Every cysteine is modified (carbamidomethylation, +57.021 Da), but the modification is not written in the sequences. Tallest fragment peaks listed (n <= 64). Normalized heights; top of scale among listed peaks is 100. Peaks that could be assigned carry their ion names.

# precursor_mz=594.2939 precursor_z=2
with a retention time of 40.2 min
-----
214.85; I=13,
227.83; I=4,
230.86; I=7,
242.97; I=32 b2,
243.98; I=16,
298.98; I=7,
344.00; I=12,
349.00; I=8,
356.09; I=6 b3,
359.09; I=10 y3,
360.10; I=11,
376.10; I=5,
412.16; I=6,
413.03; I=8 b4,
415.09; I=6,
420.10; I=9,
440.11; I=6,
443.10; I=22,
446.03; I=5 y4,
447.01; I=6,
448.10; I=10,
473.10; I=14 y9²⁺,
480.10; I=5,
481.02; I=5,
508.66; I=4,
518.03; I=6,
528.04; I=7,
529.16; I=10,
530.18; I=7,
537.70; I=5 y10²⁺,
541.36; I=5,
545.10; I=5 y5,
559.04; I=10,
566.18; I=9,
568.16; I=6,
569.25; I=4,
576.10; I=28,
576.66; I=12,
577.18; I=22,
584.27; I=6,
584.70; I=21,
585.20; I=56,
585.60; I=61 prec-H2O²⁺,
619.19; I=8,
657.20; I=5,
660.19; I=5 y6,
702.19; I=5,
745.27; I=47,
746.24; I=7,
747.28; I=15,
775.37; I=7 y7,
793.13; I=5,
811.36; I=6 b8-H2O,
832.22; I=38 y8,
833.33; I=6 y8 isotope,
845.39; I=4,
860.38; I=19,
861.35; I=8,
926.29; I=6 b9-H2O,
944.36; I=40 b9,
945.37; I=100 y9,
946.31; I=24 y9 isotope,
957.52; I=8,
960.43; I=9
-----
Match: LELGDDVSDPK
Confidence: 50%
Close rivals: IELGDDVSDPK (50%)
Measured neutral mass: 1186.573 Da

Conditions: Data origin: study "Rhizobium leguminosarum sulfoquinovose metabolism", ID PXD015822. This sample is of Rhizobium cf. leguminosarum origin. Recorded for this sample: material: whole cell lysate; treatment: sulfoquinovose. Enzymatic digestion was performed using trypsin. The instrument in this experiment was LTQ Orbitrap Elite; ions were fragmented by CID. Fragment masses are of low resolution, good to about 0.5 m/z.